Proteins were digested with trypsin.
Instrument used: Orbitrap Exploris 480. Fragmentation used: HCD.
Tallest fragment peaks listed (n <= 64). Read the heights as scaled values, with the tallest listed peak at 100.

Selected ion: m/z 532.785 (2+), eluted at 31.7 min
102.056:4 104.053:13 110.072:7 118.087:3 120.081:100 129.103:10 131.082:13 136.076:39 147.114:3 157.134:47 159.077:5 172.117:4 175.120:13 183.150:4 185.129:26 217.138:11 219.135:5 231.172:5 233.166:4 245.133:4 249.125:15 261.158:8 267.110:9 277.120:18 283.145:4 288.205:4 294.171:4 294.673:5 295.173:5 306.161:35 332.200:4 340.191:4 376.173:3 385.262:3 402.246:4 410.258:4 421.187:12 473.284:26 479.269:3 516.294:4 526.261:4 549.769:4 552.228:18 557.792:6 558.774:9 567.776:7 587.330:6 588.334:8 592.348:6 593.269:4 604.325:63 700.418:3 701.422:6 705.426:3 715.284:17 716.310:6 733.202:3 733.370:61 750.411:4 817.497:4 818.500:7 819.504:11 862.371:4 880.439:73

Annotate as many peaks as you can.
175.120 is y1+ +R | 288.205 is y2+ +I | 402.246 is y3+ +N | 473.284 is y4+ +A | 604.325 is y5+ +M | 733.370 is y6+ +E | 880.439 is y7+ +F | 185.129 is b2+ +AL | 332.200 is b3+ +F | 157.134 is a2+ | 249.125 is internal-FE-CO | 277.120 is internal-FE | 102.056 is imm(E) | 104.053 is imm(M) | 120.081 is imm(F)

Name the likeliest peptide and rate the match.
ALFEMANIR, 0.99

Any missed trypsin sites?
Zero missed sites.

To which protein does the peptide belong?
NAD(P)-binding protein (GFC01_12500, A0A6N7IU69, Desulfofundulus thermobenzoicus), residues 539 to 547; it is shared, with other genes numbering 1.

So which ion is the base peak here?
m/z 120.081 = imm(F); the immonium ion of phenylalanine.